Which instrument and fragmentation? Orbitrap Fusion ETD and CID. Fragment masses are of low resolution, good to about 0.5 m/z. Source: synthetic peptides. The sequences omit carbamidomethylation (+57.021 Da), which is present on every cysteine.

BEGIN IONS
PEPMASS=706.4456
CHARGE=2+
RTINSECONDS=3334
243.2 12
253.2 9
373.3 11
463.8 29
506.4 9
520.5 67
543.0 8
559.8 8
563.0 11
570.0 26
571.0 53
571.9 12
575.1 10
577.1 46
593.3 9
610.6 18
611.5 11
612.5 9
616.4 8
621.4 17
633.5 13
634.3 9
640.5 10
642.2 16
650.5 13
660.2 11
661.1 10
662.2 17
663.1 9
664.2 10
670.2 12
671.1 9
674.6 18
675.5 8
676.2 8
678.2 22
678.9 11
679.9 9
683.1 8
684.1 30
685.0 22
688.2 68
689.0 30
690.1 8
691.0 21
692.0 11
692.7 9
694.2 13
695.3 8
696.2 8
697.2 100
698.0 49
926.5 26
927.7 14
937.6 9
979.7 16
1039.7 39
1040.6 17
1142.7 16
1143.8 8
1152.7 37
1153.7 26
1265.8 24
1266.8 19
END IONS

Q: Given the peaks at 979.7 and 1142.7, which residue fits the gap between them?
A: The two peaks differ by 163.0; this matches tyrosine (Y), residue mass 163.1.

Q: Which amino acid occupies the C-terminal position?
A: Lysine (K).

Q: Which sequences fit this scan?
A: LRYPPWLLLLK
Confidence: 0.98

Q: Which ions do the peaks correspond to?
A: y(2)-NH3 at 243.2; b(2)-NH3 at 253.2; y(3) at 373.3; b(8)^2 at 520.5; b(9)^2 at 577.1; precursor-H2O^2 at 697.2; b(7) at 926.5; b(7)+i at 927.7; y(8) at 979.7; b(8) at 1039.7; b(8)+i at 1040.6; y(9) at 1142.7; y(9)+i at 1143.8; b(9) at 1152.7; b(9)+i at 1153.7; b(10) at 1265.8; b(10)+i at 1266.8

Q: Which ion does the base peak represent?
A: The ion observed at m/z 697.2 is precursor-H2O^2. It represents the whole peptide after loss of water.